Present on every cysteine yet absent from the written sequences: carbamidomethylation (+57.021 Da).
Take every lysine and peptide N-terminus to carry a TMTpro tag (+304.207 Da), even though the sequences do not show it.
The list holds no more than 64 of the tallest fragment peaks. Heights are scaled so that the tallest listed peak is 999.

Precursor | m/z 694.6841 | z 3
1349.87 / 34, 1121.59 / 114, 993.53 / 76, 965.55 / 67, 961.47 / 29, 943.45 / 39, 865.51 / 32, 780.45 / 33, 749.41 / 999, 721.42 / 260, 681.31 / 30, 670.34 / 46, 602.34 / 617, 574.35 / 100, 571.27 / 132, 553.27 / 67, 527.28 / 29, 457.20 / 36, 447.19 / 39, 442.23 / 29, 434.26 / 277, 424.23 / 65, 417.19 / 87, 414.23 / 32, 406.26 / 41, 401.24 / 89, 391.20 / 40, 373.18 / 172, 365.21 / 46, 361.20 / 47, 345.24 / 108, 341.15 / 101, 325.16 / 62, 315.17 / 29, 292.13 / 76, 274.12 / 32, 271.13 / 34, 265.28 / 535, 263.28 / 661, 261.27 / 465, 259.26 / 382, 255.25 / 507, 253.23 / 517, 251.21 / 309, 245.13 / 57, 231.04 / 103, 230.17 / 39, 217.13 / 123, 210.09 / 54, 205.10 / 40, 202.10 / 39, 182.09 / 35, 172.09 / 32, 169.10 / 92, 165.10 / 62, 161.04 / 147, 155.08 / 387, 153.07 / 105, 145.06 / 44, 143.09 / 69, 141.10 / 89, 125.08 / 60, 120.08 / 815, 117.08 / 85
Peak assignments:
m/z 120.08: F immonium
m/z 274.12: y2-H2O
m/z 292.13: y2
m/z 373.18: int(PFQ)
m/z 391.20: y3
m/z 406.26: a1
m/z 434.26: b1
m/z 442.23: int(PGSTV)
m/z 571.27: int(PGSTVE)
m/z 574.35: a3
m/z 602.34: b3
m/z 721.42: a4
m/z 749.41: b4
m/z 943.45: y9-H2O
m/z 961.47: y9
m/z 993.53: b6
m/z 1121.59: b7
Likeliest peptide: EPAFPFQPGSTVEVCI
Chance of being right: 75%
Next best: something else - 25%
Precursor neutral mass: 2081.030 Da

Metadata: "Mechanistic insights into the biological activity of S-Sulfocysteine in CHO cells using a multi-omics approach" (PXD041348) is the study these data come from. Source organism: Cricetulus griseus. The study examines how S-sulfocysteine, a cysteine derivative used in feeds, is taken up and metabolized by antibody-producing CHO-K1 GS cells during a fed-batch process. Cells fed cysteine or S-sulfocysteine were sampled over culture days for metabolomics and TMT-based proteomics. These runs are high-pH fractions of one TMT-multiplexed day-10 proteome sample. Experimental condition: run type: fraction series; strain: CHO-K1 GS; material: cells; extract: tryptic peptides, high pH reversed-phase fraction; fraction: fraction 3. Enzymatic digestion was performed using trypsin. The peptides were measured on timsTOF Pro.